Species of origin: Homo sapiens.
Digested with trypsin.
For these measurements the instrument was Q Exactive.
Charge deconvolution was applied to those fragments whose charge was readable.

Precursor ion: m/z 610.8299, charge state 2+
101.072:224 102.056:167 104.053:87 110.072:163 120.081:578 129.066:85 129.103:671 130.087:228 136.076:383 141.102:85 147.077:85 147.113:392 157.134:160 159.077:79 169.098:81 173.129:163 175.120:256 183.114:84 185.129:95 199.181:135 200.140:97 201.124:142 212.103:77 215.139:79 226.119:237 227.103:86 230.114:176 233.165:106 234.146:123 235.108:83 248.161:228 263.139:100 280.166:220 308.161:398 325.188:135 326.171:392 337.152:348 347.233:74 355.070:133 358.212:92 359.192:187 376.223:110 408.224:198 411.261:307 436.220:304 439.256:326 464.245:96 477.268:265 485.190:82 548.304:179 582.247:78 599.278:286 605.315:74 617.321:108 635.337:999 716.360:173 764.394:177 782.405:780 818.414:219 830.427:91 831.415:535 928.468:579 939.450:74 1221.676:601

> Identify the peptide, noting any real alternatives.
(-17.03)-QTLLFSATQTK, secure, 99%

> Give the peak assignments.
y6 at 635.337 | y7 at 782.405 | y1-H2O at 129.103 | immonium F at 120.081 | b3-H2O at 308.161 | y1 at 147.113 | b3 at 326.171 | b4 at 439.256 | a4 at 411.261 | y4 at 477.268 | y1-NH3 at 130.087 | y2 at 248.161 | immonium Q at 101.072 | y3-NH3 at 359.192 | y5 at 548.304 | y7-H2O at 764.394 | y3 at 376.223 | y6-H2O at 617.321 | y3-H2O at 358.212